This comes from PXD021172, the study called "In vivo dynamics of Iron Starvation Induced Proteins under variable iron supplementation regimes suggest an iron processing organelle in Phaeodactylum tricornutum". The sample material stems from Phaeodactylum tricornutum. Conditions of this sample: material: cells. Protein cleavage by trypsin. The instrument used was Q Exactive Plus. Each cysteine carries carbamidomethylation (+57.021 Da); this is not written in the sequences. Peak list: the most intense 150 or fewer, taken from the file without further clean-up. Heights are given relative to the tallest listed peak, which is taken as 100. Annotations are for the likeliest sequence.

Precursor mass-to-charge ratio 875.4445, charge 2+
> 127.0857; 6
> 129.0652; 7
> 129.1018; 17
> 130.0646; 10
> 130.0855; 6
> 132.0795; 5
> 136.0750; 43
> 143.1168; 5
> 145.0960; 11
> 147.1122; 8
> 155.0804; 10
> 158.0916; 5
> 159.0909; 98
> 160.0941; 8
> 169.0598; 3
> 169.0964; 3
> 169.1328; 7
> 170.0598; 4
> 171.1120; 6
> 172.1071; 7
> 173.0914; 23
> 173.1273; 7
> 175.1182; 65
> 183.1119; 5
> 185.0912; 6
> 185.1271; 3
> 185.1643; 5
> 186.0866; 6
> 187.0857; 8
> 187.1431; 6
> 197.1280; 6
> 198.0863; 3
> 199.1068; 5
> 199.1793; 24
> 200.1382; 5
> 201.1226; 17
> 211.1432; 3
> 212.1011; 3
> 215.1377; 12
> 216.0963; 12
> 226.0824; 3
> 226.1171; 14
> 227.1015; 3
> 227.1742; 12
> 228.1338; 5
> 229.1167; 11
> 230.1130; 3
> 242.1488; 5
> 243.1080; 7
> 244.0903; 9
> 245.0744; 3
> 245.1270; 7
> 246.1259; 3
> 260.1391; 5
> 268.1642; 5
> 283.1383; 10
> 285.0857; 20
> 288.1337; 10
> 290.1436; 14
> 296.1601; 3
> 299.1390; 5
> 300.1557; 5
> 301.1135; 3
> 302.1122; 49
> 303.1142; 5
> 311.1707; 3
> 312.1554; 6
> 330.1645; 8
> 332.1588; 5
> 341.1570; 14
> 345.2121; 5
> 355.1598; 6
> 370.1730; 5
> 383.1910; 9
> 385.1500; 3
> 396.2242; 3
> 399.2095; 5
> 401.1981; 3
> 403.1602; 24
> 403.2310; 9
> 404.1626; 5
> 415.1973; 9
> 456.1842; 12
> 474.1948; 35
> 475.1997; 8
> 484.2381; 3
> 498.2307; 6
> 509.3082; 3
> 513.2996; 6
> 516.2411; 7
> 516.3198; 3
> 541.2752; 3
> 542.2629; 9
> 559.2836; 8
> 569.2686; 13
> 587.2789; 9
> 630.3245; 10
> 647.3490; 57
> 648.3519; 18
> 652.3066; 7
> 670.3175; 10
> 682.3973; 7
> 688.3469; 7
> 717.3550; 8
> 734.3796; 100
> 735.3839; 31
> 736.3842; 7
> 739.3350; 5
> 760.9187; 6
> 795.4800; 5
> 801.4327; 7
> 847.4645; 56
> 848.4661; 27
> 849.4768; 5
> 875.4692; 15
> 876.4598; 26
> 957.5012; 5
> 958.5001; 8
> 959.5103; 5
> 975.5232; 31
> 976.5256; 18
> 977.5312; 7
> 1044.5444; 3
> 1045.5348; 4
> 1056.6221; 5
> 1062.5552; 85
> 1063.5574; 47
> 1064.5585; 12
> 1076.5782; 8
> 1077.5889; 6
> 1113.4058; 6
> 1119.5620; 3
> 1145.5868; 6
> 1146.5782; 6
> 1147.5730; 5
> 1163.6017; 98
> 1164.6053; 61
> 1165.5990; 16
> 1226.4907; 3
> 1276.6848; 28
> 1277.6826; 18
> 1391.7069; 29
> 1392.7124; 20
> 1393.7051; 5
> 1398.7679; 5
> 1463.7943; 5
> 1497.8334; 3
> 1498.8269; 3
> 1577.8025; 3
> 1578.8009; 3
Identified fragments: 175.1182 [y1], 290.1436 [y2], 403.2310 [y3], 647.3490 [y5], 734.3796 [y6], 847.4645 [y7], 975.5232 [y8], 1062.5552 [y9], 1163.6017 [y10], 1276.6848 [y11], 1391.7069 [y12], 1577.8025 [y13], 173.0914 [b2], 474.1948 [b4], 587.2789 [b5], 158.0916 [y1-NH3], 630.3245 [y5-NH3], 717.3550 [y6-NH3], 958.5001 [y8-NH3], 1044.5444 [y9-H2O], 1045.5348 [y9-NH3], 1145.5868 [y10-H2O], 1146.5782 [y10-NH3], 155.0804 [b2-H2O], 341.1570 [b3-H2O], 456.1842 [b4-H2O], 569.2686 [b5-H2O], 670.3175 [b6-H2O], 145.0960 [a2], 559.2836 [a5], 173.1273 [int IS-CO], 183.1119 [int IS-H2O], 185.0912 [int SP], 187.1431 [int LT-CO], 197.1280 [int LT-H2O], 198.0863 [int SQ-H2O], 201.1226 [int IS], 215.1377 [int LT], 216.0963 [int SQ], 229.1167 [int DL], 242.1488 [int QI], 245.1270 [int PF], 260.1391 [int TW-CO], 288.1337 [int TW], 302.1122 [int WD], 312.1554 [int DLT-H2O], 330.1645 [int DLT], 332.1588 [int SPF], 385.1500 [int TWD-H2O], 403.1602 [int TWD], 415.1973 [int WDL], 516.2411 [int TWDL], 159.0909 [immonium W], 160.0941 [immonium W 13C], 303.1142 [int WD 13C], 404.1626 [int TWD 13C], 475.1997 [b4 13C], 648.3519 [y5 13C], 735.3839 [y6 13C], 736.3842 [y6 13C2], 848.4661 [y7 13C], 849.4768 [y7 13C2], 959.5103 [y8-NH3 13C], 976.5256 [y8 13C], 977.5312 [y8 13C2], 1063.5574 [y9 13C], 1064.5585 [y9 13C2], 1147.5730 [y10-NH3 13C], 1164.6053 [y10 13C], 1165.5990 [y10 13C2], 1277.6826 [y11 13C], 1392.7124 [y12 13C], 1393.7051 [y12 13C2], 1578.8009 [y13 13C]
Peptide candidates: {"ATWDLTSQISPFLDR": 0.99}
Modifications: none
Theoretical neutral mass: 1748.8733 Da
Precursor mass error: +0.6 ppm
Explained intensity: 73%
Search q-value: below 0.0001
Source protein: Eukaryotic translation initiation factor 3 subunit E N-terminal domain-containing protein (PTTT1_LOCUS39589, A0A8J9TBR6)
Organism: Phaeodactylum tricornutum
Precursor neutral mass: 1748.874 Da
Order not shown by the fragments: A1-T2, P11-F12